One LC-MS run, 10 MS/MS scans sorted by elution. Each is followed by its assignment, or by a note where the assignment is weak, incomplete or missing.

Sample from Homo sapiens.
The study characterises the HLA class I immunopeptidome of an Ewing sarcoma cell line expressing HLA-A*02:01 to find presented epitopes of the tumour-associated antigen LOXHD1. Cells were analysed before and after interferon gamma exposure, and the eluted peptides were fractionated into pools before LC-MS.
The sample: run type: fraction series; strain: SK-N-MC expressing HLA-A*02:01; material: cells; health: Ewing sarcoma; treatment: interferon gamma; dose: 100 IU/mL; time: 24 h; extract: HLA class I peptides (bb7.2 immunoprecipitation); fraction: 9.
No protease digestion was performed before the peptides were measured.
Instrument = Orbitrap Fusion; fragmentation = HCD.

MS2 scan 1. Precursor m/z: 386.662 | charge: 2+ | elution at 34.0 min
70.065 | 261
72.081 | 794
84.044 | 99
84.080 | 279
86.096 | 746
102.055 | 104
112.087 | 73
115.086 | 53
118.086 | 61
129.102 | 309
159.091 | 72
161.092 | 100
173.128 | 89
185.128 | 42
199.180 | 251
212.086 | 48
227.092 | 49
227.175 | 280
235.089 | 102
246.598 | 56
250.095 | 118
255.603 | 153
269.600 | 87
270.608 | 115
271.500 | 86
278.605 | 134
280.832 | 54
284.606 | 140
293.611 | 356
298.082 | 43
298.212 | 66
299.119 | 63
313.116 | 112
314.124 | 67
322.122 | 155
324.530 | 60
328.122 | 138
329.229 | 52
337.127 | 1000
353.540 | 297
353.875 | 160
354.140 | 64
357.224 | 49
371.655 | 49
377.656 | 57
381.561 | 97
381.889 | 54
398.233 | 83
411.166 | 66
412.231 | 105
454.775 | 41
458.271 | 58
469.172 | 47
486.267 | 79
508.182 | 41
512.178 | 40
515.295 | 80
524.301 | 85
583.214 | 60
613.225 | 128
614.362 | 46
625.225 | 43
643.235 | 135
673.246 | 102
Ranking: no reliable match

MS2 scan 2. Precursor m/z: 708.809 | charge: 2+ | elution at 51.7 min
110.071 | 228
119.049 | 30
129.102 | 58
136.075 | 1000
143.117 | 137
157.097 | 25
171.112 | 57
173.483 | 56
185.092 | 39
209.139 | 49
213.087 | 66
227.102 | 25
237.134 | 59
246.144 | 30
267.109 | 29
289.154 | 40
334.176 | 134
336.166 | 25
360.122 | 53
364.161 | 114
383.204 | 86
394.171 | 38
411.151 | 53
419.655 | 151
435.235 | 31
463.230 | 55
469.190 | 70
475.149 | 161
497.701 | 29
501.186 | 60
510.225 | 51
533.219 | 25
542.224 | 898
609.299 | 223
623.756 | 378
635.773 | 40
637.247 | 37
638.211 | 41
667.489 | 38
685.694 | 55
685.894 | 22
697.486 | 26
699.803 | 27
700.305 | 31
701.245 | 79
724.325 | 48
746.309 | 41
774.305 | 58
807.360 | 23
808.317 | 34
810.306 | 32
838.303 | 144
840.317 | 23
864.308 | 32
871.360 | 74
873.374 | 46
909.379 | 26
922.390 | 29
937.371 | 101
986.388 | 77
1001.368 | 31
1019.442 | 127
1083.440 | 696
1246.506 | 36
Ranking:
* GLYPDM(ox)DPEHVGA (prob. 0.99)
Molecular formula: C61H89N15O22S
Theoretical neutral mass: 1415.6027 Da
Bonds covered: 9 of 12
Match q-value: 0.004
Peak labels: 110.071 (H immonium), 129.102 (VG-CO internal), 136.075 (Y immonium), 143.117 (a2), 157.097 (VG internal), 171.112 (b2), 185.092 (PD-CO internal), 209.139 (HV-CO internal), 213.087 (PD internal), 227.102 (PE internal), 237.134 (HV internal), 246.144 (y3), 267.109 (EH internal), 334.176 (b3), 360.122 (PDM(ox) internal), 364.161 (PEH internal), 383.204 (y4), 463.230 (PEHV internal), 475.149 (PDM(ox)D internal), 510.225 (y10-CH4SO 2+), 533.219 (y10-H2O 2+), 542.224 (y10 2+), 609.299 (y6), 623.756 (y11 2+), 635.773 (b11 2+), 699.803 (precursor-H2O 2+), 700.305 (precursor-H2O 2+ 13C), 701.245 (PDM(ox)DPE internal), 724.325 (y7), 807.360 (y8-CH4SO), 808.317 (b7), 871.360 (y8), 922.390 (y9-CH4SO), 986.388 (y9), 1019.442 (y10-CH4SO), 1083.440 (y10), 1246.506 (y11)

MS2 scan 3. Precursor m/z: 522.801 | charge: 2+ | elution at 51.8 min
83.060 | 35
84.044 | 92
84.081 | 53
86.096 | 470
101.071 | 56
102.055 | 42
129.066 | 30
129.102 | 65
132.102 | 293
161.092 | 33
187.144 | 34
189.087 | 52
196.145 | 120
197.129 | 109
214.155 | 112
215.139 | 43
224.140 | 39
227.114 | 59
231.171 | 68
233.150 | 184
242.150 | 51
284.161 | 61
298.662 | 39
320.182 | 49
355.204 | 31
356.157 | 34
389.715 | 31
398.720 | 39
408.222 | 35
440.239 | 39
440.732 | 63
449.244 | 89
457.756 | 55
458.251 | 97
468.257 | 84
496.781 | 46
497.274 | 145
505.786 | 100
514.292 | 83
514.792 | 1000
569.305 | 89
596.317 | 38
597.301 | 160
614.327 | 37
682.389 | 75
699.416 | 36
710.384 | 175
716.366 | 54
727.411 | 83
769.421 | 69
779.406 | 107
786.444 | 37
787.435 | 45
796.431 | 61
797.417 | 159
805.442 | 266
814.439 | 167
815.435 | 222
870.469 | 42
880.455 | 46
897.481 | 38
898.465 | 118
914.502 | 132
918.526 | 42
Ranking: unassigned
Part of the spectrum fits: QLSRELSTL, 2+, precursor 523.80. Ions: 132.102 (y1), 233.150 (y2), 242.150 (b2), 320.182 (y3), 614.327 (b5), 727.411 (b6), 805.442 (y7), 814.439 (b7), 918.526 (y8)

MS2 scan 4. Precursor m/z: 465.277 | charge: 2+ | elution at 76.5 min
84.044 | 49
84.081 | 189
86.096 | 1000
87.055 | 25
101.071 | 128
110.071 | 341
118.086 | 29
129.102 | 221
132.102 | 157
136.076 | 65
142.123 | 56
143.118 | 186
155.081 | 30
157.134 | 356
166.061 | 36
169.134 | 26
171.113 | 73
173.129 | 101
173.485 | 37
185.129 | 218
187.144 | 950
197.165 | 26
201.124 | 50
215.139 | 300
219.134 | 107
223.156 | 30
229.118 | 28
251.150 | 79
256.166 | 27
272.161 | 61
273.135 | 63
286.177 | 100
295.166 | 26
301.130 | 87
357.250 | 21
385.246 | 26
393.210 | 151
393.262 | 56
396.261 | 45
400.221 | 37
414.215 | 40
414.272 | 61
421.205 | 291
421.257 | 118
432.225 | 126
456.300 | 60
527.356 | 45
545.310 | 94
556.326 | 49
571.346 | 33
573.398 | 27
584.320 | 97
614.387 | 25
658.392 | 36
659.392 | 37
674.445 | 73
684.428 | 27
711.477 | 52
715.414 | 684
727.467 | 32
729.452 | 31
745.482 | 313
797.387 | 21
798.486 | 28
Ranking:
* LTGLLYHL (prob. 0.75)
* TLGLIWNI (prob. 0.05)
More than one sequence is compatible with the scan.
Peak labels under the best match: 86.096 (L/I immonium), 110.071 (H immonium), 132.102 (y1), 136.076 (Y immonium), 143.118 (GL-CO internal), 171.113 (GL internal), 187.144 (a2), 215.139 (b2), 251.150 (y2-H2O), 272.161 (b3), 273.135 (YH-CO internal), 301.130 (YH internal), 357.250 (a4), 385.246 (b4), 414.215 (y3-H2O), 432.225 (y3), 545.310 (y4), 658.392 (y5), 715.414 (y6)
Probable co-eluting peptide: ALATKLLSL, 2+, precursor 465.31. Ions: 185.129 (b2), 219.134 (y2), 256.166 (b3), 573.398 (y5), 674.445 (y6), 711.477 (b7), 745.482 (y7)

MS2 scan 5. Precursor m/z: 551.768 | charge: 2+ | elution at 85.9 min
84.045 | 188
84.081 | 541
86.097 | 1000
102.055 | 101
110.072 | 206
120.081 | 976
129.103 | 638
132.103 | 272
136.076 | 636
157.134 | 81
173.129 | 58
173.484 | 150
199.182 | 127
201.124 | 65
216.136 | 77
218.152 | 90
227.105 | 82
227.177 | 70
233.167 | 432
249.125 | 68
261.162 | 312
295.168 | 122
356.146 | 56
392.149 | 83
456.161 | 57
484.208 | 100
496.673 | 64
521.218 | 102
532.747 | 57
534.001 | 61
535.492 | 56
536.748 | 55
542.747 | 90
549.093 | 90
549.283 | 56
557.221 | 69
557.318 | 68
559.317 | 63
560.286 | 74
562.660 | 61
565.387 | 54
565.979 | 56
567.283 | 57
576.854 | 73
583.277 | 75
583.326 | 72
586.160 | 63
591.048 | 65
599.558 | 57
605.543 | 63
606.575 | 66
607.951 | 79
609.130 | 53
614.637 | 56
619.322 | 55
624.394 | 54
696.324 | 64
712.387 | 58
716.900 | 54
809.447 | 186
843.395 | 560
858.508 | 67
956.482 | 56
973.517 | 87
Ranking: not identified

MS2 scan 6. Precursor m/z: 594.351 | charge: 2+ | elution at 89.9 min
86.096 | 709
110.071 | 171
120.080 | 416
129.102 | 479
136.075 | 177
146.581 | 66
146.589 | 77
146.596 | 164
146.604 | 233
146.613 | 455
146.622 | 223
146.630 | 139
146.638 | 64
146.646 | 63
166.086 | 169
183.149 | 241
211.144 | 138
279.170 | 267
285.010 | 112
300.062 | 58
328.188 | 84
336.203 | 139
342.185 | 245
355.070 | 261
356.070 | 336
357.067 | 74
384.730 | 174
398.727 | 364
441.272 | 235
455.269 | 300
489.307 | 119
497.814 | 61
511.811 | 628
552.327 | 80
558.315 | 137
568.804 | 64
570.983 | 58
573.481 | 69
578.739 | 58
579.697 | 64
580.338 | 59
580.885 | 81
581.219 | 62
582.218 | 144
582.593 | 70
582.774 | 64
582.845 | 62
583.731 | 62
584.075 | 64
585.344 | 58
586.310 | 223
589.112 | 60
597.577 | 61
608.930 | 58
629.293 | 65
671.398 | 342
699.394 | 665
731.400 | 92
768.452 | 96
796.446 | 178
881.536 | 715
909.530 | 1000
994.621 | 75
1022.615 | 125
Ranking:
* LPRQGFPIIF (prob. 0.90)
Molecular formula: C59H90N14O12
Theoretical neutral mass: 1186.6863 Da
Bonds covered: 6 of 9
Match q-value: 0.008
Peak labels: 86.096 (L/I immonium), 120.080 (F immonium), 166.086 (y1), 183.149 (a2), 211.144 (b2), 279.170 (y2), 398.727 (b7 2+), 455.269 (b8 2+), 489.307 (y4), 511.811 (b9 2+), 552.327 (b5), 585.344 (precursor-H2O 2+), 586.310 (PRQGF internal), 671.398 (a6), 699.394 (b6), 768.452 (a7), 796.446 (b7), 881.536 (a8), 909.530 (b8), 994.621 (a9), 1022.615 (b9)

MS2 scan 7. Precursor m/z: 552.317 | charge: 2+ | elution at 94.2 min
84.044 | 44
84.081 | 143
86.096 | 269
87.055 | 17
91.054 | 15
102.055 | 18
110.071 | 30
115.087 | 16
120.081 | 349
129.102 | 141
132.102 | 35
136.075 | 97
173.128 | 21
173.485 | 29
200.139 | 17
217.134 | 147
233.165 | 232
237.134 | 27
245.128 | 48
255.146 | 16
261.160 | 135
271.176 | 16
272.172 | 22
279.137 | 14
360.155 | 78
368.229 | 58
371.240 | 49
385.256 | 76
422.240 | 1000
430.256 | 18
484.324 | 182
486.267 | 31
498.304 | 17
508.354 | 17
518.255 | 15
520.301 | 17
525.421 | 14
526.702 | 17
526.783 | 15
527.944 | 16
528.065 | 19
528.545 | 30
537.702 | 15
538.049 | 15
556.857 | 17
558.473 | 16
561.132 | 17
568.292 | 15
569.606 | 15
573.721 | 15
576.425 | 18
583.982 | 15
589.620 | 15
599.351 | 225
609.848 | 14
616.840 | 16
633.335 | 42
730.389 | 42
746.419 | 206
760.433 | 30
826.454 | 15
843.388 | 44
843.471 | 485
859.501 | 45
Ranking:
* FLPFDVPRL (prob. 0.98)
Molecular formula: C55H82N12O12
Theoretical neutral mass: 1102.6175 Da
Bonds covered: 6 of 8
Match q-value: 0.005
Peak labels: 86.096 (L/I immonium), 120.081 (F immonium), 132.102 (y1), 217.134 (PF-CO internal), 233.165 (a2), 245.128 (PF internal), 261.160 (b2), 271.176 (y2-NH3), 360.155 (PFD internal), 368.229 (y3-NH3), 385.256 (y3), 422.240 (y7 2+), 484.324 (y4), 599.351 (y5), 746.419 (y6), 843.471 (y7)

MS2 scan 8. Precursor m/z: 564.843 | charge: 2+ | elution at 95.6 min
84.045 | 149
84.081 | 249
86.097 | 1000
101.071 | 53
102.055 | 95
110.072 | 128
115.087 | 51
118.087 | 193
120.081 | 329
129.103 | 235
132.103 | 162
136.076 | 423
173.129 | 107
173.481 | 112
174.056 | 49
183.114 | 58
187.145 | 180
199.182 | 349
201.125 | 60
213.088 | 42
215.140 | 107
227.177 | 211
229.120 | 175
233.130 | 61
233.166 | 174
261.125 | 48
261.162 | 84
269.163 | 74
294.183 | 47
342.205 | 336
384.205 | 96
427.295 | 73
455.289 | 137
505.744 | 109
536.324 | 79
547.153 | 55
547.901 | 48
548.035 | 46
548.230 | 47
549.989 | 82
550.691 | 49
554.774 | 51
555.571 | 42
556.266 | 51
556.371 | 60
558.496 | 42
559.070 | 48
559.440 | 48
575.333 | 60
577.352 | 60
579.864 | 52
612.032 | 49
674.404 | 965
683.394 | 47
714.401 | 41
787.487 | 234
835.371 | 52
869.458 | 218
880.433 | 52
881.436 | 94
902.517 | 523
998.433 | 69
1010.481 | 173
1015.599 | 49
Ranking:
* LLDLPFRVGV (prob. 0.98)
Molecular formula: C54H89N13O13
Theoretical neutral mass: 1127.6703 Da
Bonds covered: 6 of 9
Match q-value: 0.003
Peak labels: 86.097 (L/I immonium), 118.087 (y1), 120.081 (F immonium), 199.182 (a2), 201.125 (LD-CO internal), 227.177 (b2), 229.120 (LD internal), 342.205 (b3), 427.295 (a4), 455.289 (b4), 577.352 (y5), 674.404 (y6), 787.487 (y7), 902.517 (y8), 1015.599 (y9)

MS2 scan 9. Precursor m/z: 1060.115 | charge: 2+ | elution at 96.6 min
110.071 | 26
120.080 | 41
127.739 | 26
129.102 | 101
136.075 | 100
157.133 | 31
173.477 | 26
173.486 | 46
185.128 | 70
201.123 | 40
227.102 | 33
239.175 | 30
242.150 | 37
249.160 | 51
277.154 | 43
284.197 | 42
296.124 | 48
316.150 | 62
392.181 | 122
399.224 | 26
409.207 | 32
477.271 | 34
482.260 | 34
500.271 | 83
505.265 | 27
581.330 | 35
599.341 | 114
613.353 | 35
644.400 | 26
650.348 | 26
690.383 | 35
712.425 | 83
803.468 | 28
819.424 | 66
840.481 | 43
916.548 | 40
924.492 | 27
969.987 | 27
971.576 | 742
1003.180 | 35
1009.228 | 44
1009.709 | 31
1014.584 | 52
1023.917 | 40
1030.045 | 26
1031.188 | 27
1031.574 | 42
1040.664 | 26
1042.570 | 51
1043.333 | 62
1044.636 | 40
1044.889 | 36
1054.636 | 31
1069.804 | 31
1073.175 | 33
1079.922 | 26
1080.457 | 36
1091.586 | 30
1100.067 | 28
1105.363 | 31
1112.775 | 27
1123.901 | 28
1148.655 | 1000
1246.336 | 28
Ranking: unassigned

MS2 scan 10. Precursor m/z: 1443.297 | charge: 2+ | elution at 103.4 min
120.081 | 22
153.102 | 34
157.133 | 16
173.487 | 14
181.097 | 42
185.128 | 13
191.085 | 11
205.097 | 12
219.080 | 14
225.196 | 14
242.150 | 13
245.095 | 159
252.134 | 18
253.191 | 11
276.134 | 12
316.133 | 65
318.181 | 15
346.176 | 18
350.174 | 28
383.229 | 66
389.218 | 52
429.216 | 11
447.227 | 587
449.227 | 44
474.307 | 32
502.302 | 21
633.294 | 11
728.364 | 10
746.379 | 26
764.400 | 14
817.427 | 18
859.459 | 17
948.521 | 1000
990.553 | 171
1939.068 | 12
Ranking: unidentified